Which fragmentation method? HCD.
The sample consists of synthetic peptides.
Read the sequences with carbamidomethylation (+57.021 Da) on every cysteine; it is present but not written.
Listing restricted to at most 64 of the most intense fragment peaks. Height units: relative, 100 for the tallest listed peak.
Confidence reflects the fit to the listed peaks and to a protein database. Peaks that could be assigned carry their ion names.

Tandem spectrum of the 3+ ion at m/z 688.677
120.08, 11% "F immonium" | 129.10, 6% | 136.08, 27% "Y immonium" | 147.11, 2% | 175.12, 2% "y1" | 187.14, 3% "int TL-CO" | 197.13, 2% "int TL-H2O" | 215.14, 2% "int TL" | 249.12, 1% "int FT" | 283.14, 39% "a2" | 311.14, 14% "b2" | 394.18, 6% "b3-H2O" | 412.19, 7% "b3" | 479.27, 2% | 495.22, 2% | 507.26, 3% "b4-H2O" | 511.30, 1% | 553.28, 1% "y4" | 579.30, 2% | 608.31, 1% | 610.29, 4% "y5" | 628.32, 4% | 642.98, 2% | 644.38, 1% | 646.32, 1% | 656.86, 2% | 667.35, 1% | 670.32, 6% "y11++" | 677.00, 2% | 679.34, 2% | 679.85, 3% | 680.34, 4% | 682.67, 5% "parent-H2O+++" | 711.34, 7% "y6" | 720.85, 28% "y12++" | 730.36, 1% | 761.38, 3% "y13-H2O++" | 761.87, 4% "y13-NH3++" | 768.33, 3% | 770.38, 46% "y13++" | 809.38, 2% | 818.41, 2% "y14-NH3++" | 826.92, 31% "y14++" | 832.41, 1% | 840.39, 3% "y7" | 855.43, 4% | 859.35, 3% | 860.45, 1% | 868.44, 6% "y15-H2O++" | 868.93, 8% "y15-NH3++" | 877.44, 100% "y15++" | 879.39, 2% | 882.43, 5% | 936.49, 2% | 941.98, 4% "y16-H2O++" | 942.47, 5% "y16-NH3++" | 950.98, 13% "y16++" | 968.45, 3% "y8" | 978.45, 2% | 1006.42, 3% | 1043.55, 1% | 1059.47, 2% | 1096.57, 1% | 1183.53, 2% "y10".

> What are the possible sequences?
1) YFTLVTRSQQETGNYTR (confidence 0.99)

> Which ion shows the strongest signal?
The peak at m/z 877.44 comes from y15++, that is, the last 15 residues (TLVTRSQQETGNYTR), charge 2+.